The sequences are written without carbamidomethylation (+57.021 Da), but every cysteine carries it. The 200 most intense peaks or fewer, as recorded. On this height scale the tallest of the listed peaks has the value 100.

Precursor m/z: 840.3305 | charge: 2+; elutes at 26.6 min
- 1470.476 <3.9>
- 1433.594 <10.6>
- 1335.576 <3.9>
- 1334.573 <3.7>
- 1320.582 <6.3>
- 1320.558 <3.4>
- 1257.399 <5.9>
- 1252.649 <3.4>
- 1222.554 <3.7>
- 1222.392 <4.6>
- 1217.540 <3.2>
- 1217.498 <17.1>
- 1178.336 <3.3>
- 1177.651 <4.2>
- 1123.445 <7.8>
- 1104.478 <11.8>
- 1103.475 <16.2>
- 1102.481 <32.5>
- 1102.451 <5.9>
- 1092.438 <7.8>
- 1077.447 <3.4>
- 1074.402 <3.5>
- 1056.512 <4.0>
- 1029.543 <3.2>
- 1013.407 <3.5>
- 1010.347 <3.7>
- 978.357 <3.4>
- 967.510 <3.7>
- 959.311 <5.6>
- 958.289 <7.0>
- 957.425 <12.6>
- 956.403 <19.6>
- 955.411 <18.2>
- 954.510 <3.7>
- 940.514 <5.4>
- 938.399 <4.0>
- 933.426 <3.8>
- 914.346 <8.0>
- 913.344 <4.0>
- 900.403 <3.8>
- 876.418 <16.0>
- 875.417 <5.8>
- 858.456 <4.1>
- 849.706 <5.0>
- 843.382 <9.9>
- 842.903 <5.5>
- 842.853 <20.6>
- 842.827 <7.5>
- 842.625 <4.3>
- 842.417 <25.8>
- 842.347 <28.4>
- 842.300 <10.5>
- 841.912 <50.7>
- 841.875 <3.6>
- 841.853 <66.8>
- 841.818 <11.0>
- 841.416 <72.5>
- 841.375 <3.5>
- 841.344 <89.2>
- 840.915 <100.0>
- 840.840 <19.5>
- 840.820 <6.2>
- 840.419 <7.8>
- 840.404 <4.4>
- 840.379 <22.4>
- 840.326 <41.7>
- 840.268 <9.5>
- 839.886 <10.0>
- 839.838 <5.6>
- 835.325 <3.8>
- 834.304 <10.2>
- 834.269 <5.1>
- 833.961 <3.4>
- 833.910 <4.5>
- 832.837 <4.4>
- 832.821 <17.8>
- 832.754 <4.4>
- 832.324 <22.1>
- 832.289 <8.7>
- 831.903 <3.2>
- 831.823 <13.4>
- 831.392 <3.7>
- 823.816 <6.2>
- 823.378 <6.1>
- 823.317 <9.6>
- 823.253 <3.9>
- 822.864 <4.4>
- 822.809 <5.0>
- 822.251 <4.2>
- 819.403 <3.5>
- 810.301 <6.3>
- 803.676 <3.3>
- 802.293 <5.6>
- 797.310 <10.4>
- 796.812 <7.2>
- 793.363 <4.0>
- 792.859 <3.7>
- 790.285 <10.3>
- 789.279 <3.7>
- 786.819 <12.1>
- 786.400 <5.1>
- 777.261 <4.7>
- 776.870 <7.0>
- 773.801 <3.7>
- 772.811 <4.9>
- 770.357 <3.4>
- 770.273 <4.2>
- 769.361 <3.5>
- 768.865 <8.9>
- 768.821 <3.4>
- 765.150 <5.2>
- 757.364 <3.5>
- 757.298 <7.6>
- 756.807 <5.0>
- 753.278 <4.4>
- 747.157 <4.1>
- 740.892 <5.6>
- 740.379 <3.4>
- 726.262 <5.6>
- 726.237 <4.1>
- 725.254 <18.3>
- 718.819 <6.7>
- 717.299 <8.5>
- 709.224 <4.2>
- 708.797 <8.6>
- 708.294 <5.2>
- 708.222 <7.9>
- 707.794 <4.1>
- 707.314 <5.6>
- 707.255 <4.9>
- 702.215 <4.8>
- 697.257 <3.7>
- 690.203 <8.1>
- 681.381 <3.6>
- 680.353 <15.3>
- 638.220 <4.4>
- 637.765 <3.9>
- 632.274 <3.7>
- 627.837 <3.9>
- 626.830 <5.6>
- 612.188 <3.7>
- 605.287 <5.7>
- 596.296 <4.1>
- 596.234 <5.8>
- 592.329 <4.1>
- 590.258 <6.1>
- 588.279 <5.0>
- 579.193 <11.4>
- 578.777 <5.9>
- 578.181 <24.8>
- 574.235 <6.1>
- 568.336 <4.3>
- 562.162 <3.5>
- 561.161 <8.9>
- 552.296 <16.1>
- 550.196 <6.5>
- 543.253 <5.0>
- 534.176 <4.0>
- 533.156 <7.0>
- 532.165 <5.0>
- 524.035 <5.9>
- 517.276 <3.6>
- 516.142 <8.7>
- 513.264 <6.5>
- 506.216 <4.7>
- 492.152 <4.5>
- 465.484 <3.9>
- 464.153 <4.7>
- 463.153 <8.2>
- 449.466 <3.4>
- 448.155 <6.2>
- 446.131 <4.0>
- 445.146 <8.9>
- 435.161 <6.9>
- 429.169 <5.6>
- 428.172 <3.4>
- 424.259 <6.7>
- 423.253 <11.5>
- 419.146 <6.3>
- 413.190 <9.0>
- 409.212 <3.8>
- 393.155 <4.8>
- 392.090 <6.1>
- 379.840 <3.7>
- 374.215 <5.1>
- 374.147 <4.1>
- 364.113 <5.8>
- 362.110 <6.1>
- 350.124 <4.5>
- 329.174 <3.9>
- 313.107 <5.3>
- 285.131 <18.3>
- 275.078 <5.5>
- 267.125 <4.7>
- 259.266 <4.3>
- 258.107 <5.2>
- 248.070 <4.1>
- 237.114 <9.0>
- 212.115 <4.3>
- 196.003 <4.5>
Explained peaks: b2 = 248.070, b3 = 362.110, y3 = 423.253, y3 isotope = 424.259, a4 = 435.161, b4-H2O = 445.146, b4-NH3 = 446.131, b4 = 463.153, b4 isotope = 464.153, y4 = 552.296, b5-NH3 = 561.161, b5-NH3 isotope = 562.162, b5 = 578.181, y5 = 680.353, a6 = 697.257, y11-H2O²⁺ = 707.794, b6-NH3 = 708.222, y11-NH3²⁺ = 708.294, y11-NH3²⁺ isotope = 708.797, b6-NH3 isotope = 709.224, b6 = 725.254, b6 isotope = 726.262, y12²⁺ = 796.812, y12²⁺ isotope = 797.310, b7-H2O = 822.251, b7-H2O isotope = 823.253, precursor-NH3²⁺ = 831.823, precursor-NH3²⁺ isotope = 832.324, precursor-NH3²⁺ 2nd isotope = 832.821, precursor²⁺ = 840.326, y7 = 955.411, y8 = 1102.481, y8 isotope = 1103.475, y8 2nd isotope = 1104.478, y9 = 1217.498, b10 = 1257.399
Candidate peptides:
1. SCNTDFDCQEYLK: 99%
Monoisotopic mass: 1678.6603 Da; Error: -8.3 ppm; Intensity explained: 23%; Bond coverage: 9 of 12; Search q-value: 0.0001; Observed mass: 1678.646 Da; Specificity: one end was not made by the enzyme

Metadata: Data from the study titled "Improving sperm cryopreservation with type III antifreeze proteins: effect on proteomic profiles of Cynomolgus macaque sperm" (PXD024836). Conditions of this sample: organism: Macaca fascicularis; material: sperm. For digestion, trypsin was used. Run on timsTOF Pro.